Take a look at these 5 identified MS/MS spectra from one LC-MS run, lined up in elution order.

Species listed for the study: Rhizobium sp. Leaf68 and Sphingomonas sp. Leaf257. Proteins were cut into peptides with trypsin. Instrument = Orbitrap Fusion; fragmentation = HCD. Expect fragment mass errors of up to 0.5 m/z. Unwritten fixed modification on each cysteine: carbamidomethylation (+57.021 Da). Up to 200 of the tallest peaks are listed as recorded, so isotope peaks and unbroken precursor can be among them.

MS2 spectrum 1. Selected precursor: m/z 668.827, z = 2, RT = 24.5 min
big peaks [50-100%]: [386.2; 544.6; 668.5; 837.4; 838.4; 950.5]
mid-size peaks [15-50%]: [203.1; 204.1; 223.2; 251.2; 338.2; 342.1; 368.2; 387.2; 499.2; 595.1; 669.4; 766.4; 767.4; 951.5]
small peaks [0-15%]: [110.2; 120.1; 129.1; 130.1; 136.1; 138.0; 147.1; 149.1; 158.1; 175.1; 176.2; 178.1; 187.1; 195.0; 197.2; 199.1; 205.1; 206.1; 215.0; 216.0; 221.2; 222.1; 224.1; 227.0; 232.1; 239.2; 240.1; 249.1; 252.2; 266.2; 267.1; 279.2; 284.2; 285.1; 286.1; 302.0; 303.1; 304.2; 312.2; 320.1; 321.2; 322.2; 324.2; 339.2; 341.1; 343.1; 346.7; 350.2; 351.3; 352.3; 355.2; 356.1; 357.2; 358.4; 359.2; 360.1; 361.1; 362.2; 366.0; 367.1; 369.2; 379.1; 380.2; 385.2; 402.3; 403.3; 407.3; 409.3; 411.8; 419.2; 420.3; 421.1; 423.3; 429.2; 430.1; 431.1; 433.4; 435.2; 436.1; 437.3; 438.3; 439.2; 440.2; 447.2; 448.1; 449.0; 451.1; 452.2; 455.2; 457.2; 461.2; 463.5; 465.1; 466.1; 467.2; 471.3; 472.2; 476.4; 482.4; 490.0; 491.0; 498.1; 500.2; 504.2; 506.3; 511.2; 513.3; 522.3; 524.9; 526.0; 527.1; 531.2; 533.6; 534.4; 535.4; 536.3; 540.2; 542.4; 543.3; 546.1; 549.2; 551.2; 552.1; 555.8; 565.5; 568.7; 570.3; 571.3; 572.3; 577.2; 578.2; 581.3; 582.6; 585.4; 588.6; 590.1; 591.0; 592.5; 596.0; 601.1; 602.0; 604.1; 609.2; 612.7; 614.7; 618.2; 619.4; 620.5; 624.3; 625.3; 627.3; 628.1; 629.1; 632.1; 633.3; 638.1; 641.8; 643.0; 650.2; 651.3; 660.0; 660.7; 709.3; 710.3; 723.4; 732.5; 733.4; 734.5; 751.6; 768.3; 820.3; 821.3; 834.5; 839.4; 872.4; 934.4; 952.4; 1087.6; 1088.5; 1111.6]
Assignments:
y1+	175.1
y2+	338.2
y3+	467.2
y5+	709.3
y6+	766.4
y7+	837.4
y8+	950.5
y9++	544.6
y10++	595.1
b2+	249.1
b3+	386.2
b4+	499.2
b5+	570.3
b6+	627.3
b3-H2O+	368.2
a2+	221.2
a4+	471.3
imm(Y)	136.1
b3-H2O+ M+1	369.2
y5+ M+1	710.3
y6+ M+1	767.4
y7+ M+1	838.4
Match: FTHLAGNQEYR at M+1 [0.99]
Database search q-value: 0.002

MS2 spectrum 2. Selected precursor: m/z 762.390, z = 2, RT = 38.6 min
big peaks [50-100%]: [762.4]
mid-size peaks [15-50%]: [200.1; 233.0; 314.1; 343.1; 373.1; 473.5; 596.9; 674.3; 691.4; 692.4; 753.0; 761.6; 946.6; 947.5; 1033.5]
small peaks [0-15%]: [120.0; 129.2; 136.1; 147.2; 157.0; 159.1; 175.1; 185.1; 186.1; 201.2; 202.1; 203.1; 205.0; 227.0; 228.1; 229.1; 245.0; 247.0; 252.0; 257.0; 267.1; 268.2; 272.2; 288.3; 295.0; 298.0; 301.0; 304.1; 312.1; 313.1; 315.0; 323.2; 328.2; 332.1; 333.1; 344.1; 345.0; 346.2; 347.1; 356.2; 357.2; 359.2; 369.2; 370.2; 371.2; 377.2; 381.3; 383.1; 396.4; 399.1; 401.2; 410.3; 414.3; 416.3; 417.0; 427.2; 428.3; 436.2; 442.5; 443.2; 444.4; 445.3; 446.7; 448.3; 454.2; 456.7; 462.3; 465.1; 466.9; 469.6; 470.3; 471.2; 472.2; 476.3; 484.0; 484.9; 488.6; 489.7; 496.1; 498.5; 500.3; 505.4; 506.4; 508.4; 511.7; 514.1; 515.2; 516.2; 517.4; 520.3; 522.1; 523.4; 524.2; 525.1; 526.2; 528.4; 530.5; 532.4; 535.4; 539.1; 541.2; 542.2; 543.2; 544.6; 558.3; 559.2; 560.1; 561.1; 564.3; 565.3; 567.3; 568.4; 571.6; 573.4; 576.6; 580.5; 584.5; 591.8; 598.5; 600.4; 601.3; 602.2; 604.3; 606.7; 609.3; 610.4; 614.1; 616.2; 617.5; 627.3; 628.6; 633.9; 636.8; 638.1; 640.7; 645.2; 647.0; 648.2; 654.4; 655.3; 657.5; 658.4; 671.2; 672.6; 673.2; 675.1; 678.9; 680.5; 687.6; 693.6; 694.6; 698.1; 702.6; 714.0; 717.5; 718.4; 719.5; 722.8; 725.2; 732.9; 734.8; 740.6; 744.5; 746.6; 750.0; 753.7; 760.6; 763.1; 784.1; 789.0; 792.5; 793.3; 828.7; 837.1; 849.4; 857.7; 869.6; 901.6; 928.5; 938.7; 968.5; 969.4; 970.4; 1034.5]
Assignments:
y1+	175.1
y2+	272.2
y3+	369.2
y7+	691.4
y8+	792.5
y9+	849.4
y10+	946.6
y11+	1033.5
b2+	233.0
b3+	304.1
b7+	674.3
b4-H2O+	373.1
b6-H2O+	559.2
a2+	205.0
p-H2O++	753.0
y7+ M+1	692.4
y10+ M+1	947.5
y11+ M+1	1034.5
Match: TMASVSPGTPPGAPPR at M+1 [0.99]
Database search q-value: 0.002

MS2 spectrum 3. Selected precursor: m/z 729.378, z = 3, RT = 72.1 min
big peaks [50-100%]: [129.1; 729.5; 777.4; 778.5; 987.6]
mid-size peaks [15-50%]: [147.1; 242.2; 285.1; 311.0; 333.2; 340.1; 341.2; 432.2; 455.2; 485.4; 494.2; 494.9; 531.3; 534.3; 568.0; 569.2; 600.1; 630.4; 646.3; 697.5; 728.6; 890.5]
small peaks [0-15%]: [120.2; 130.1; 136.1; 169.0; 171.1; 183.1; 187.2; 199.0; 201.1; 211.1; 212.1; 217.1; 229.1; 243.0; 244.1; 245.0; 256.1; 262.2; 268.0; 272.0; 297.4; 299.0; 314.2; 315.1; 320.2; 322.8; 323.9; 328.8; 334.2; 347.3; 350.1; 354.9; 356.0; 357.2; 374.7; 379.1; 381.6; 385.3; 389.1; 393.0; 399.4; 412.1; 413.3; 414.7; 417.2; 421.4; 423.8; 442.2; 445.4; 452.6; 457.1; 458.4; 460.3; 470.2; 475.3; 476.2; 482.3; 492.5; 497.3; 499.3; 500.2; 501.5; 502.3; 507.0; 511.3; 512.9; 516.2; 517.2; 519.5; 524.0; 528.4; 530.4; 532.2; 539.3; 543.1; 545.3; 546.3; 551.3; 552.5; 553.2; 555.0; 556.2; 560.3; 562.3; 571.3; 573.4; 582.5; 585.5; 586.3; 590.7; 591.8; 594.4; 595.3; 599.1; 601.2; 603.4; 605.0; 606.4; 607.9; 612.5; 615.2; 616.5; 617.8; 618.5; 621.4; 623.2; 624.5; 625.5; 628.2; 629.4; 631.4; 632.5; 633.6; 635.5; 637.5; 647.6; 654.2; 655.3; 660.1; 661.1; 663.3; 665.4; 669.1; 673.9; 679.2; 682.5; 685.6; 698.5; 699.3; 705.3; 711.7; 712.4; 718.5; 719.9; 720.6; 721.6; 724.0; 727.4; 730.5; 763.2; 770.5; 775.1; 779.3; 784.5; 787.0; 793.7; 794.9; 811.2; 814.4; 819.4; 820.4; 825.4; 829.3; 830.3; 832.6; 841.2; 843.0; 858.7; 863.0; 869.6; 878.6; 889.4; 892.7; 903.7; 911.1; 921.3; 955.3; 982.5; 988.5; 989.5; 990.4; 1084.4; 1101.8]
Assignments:
y1+	147.1
y2+	262.2
y3+	333.2
y4+	432.2
y5+	531.3
y6+	646.3
y7+	777.4
y8+	890.5
y9+	987.6
y10++	551.3
b2+	242.2
b3+	341.2
b6+	630.4
b14++	770.5
y1-H2O+	129.1
b6+ M+1	631.4
y9+ M+1	988.5
Match: LKVTSTPNQDNPLMDVVADK at M+1 [0.98]
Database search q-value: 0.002

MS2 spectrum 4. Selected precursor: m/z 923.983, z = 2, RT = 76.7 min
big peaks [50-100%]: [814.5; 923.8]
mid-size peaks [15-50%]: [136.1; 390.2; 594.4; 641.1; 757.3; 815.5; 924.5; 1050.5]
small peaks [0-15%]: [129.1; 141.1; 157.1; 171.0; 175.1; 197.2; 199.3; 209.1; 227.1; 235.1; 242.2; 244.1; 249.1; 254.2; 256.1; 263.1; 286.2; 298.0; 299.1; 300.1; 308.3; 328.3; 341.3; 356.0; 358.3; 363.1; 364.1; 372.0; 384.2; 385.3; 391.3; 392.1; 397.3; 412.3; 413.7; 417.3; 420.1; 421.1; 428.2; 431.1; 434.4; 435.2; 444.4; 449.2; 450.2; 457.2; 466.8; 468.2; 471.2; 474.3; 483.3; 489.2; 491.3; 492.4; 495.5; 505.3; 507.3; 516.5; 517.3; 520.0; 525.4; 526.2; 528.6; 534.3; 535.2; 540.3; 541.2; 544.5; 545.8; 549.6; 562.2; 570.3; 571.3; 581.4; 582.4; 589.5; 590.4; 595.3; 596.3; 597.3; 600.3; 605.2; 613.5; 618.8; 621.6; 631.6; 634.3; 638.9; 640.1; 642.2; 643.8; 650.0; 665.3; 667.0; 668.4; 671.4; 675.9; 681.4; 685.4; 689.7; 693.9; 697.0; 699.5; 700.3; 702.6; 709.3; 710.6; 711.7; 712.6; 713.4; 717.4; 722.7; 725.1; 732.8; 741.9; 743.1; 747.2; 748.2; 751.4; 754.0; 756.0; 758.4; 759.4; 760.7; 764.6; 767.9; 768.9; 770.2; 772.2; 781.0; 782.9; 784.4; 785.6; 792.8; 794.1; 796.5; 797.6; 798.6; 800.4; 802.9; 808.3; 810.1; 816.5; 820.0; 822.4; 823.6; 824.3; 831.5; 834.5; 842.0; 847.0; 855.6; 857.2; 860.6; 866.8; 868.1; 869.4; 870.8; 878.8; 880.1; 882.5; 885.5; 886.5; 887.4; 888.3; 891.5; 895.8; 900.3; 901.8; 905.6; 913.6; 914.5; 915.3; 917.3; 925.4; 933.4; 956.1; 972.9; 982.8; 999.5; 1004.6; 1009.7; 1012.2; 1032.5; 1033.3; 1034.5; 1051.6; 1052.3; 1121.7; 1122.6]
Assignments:
y1+	175.1
y4+	390.2
y5+	505.3
y7+	717.4
y8+	814.5
y9+	913.6
y10+	1050.5
y14++	757.3
b2+	263.1
b4+	449.2
b5+	562.2
b8+	933.4
b9+	1032.5
y1-H2O+	157.1
y3-NH3+	286.2
y6-H2O+	600.3
a2+	235.1
a5+	534.3
p-H2O++	914.5
y4+ M+1	391.3
y8+ M+1	815.5
y10+ M+1	1051.6
Match: YVADLYAHVPVLDSGAR at M+1 [0.99]
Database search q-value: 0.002

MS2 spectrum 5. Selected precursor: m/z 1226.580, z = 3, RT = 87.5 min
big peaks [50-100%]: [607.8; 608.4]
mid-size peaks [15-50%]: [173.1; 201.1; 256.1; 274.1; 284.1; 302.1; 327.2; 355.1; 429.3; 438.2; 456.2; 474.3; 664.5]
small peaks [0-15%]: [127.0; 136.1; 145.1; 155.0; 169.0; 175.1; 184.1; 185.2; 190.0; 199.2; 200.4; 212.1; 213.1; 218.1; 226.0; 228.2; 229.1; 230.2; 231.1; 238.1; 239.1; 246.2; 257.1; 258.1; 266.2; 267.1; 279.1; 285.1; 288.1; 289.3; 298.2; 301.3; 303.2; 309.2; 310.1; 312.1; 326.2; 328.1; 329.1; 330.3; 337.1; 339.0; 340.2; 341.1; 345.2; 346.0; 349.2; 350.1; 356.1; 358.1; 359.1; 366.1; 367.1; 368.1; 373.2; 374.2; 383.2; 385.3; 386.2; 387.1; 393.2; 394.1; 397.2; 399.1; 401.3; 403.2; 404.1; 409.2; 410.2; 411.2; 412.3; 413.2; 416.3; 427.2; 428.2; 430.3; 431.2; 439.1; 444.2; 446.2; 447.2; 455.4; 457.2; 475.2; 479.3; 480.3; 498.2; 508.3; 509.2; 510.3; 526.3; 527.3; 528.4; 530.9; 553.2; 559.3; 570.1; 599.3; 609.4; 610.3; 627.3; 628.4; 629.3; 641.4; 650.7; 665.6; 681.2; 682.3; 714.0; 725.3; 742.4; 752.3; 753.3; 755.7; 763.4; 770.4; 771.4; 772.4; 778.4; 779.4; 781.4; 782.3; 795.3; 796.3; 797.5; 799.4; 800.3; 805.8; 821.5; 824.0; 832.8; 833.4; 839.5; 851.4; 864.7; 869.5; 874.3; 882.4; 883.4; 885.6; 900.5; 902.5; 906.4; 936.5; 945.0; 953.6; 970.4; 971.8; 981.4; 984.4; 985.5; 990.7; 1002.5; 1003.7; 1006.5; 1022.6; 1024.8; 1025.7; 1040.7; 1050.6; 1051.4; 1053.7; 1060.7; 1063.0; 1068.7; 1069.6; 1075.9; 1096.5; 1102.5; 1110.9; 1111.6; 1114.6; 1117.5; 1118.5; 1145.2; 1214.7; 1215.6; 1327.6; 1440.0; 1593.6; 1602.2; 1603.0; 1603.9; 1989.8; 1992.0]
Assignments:
y1+	175.1
y2+	288.1
y3+	416.3
y5+	628.4
y6+	742.4
y7+	902.5
y11+	1214.7
y11++	607.8
y12++	664.5
y17++	945.0
y18++	1002.5
y29++	1602.2
y29+++	1068.7
b2+	201.1
b3+	302.1
b4+	373.2
b5+	474.3
b8+	799.4
b3-H2O+	284.1
b4-H2O+	355.1
b5-H2O+	456.2
b8-H2O+	781.4
b9-H2O+	882.4
a2+	173.1
a3+	274.1
a4+	345.2
a5+	446.2
b4-H2O+ M+1	356.1
b4+ M+1	374.2
b5-H2O+ M+1	457.2
b5+ M+1	475.2
y5+ M+1	629.3
b8+ M+1	800.3
Match: AETATPDLTVDEVDTDDYDALVIPGGTCNPDKLR at M+1 [0.99]
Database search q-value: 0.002